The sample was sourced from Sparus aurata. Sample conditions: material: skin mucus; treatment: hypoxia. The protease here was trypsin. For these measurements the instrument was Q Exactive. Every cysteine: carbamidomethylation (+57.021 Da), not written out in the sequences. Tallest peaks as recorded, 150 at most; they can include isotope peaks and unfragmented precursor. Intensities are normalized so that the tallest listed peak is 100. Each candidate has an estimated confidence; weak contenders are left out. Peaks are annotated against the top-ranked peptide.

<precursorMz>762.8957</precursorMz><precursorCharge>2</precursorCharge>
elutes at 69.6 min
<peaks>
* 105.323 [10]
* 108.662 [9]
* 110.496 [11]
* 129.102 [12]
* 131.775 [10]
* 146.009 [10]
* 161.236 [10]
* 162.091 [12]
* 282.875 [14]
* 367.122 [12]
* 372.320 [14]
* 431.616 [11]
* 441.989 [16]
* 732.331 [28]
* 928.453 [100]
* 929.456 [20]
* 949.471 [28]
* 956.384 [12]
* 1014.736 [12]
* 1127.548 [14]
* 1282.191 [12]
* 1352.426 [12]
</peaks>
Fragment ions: 928.453 is y8+, 732.331 is y6+, 929.456 is y8+ isotope, 1127.548 is y10+, 129.102 is a2+
Candidates, best first: {"VGLQAQPVPDDMVR": 0.60}
Precursor neutral mass: 1523.777 Da